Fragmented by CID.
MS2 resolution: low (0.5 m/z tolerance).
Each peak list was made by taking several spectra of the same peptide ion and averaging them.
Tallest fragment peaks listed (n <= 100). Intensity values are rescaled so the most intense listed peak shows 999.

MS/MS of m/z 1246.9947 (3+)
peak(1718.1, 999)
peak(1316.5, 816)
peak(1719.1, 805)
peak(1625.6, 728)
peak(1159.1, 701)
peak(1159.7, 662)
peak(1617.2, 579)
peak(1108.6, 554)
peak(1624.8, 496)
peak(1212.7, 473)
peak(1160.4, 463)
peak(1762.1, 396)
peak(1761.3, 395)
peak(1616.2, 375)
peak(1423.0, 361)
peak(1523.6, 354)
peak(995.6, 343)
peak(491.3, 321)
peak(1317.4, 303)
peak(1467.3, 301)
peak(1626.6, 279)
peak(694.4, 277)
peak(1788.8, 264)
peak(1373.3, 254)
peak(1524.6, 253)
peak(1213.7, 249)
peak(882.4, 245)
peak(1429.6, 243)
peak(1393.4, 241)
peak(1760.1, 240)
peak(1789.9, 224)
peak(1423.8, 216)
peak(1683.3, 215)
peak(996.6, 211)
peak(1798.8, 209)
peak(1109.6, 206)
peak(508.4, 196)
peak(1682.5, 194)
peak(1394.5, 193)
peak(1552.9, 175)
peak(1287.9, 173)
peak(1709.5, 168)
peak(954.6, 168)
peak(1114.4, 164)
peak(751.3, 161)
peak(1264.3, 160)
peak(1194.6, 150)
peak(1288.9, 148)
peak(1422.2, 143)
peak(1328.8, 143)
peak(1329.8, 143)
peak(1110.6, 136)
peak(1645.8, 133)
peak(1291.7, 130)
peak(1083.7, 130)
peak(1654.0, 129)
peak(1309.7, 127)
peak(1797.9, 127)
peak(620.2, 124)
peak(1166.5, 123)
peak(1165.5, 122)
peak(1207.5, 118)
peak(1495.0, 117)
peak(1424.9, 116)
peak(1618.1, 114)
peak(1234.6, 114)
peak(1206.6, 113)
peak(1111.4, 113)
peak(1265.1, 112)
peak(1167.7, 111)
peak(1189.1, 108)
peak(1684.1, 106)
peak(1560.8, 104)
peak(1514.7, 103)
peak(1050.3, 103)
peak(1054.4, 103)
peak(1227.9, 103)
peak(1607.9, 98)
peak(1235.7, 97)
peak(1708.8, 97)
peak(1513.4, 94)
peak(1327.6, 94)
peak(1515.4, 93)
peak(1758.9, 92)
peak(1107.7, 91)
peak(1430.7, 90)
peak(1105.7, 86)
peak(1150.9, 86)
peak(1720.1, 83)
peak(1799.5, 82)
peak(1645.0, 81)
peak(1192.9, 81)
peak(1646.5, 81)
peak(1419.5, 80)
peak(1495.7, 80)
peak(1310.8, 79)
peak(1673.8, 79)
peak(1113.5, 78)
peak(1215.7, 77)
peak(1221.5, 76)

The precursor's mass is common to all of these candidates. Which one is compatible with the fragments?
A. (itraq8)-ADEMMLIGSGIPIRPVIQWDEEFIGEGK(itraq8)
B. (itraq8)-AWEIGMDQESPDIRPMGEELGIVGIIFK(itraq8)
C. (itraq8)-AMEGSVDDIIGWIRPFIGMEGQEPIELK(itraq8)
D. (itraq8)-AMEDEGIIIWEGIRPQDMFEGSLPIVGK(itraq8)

A fits best.

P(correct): 0.99
Peak identities: 491.3 b2; 508.4 y2; 694.4 y4; 751.3 b4; 882.4 b5; 954.6 y6; 995.6 b6; 996.6 b6 isotope; 1083.7 y7 or y26^3; 1108.6 b7; 1109.6 b7 isotope; 1113.5 b18^2; 1159.1 y17^2; 1165.5 b8; 1212.7 y8; 1213.7 y8 isotope; 1215.7 y18^2; 1234.6 b9-H2O; 1235.7 b9-H2O isotope; 1264.3 b20^2; 1287.9 y20^2; 1309.7 b10; 1310.8 b10 isotope; 1316.5 y21^2; 1327.6 y9; 1328.8 b21^2; 1393.4 b22^2; 1429.6 y23^2; 1495.0 y24^2; 1523.6 b24^2; 1560.8 y25^2; 1616.2 b26^2; 1624.8 y26^2; 1645.0 b27^2; 1682.5 y27^2